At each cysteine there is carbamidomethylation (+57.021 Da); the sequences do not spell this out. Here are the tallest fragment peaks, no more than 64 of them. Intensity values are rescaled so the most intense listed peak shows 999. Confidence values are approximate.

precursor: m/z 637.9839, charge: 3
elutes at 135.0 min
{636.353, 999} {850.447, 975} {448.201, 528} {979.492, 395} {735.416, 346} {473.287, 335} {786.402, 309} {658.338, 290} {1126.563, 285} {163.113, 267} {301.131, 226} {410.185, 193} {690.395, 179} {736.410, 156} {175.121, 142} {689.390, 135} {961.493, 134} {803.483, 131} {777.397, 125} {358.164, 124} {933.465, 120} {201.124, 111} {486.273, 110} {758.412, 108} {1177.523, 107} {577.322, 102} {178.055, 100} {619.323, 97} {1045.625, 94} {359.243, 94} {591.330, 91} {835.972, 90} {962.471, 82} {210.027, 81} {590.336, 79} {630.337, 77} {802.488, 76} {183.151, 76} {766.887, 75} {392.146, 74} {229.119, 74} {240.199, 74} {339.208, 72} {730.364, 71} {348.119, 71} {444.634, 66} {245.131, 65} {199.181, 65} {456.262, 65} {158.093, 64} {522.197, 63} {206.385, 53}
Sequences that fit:
  YHFPIQFEDVYNALR | firm, 99%
Mods: none
Monoisotopic mass: 1910.9315 Da
Error: -0.9 ppm
Explained intensity: 64%
Bond coverage: 11 of 14
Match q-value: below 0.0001
From protein: Arylacetamide deacetylase (AADAC, P22760)
Location: 151-165
Protein's organism: Homo sapiens
Annotation: y_1-17 (158.093), y_1 (175.121), internal FP (245.131), b_2 (301.131), internal PIQ (339.208), y_3 (359.243), internal FED (392.146), b_3 (448.201), y_4-17 (456.262), y_4 (473.287), internal FPIQ (486.273), y_5-17 (619.323), y_5 (636.353), b_5 (658.338), y_6 (735.416), b_6 (786.402), y_7 (850.447), b_7 (933.465), y_8-17 (962.471), y_8 (979.492), y_9 (1126.563)

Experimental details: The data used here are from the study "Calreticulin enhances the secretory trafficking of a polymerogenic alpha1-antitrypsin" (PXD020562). Taxon: Homo sapiens. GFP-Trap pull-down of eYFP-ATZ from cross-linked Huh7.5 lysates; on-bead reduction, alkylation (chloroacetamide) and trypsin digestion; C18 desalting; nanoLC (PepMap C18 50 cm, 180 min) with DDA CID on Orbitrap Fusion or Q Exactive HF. Recorded for this sample: strain: Huh7.5; material: hepatoma cells; treatment: transfected with eYFP-ATZ; extract: GFP-Trap pull-down of eYFP-ATZ. Proteolysis was carried out with trypsin. Fragment ions were generated by HCD.